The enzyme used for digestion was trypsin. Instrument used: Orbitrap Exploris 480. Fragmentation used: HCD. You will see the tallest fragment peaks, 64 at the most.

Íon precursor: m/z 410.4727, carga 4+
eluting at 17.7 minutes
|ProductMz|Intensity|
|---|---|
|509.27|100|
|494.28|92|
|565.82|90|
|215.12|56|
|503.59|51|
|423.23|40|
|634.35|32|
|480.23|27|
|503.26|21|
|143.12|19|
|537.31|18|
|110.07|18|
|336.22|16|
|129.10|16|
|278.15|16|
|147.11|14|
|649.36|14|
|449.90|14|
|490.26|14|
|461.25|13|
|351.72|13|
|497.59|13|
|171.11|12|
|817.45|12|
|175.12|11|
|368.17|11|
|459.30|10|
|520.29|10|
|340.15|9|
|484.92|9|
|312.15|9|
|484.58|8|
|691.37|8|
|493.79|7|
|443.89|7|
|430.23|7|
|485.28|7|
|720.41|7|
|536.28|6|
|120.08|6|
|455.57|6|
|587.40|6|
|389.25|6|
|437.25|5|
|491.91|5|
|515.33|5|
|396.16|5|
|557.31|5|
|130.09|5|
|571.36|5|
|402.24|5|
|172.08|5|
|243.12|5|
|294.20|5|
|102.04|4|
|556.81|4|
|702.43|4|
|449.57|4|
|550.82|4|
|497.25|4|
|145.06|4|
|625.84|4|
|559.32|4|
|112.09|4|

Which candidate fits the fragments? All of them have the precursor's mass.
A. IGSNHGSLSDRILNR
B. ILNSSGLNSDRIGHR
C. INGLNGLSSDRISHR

A; IGSNHGSLSDRILNR.

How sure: 99%
Peaks accounted for:
509.27 → y14^3
565.82 → y10^2
423.23 → y11^3
634.35 → y11^2
143.12 → a2
537.31 → y9^2
110.07 → immonium H
336.22 → y5^2
490.26 → y13^3
461.25 → y12^3
171.11 → b2
175.12 → y1
691.37 → y12^2
493.79 → y8^2
485.28 → y8-NH3^2
437.25 → y7^2
515.33 → y4
396.16 → internal GSNH
557.31 → y10-H2O^2 M+1
402.24 → y3
556.81 → y10-H2O^2
145.06 → internal GS
625.84 → y11-NH3^2
112.09 → immonium R-NH3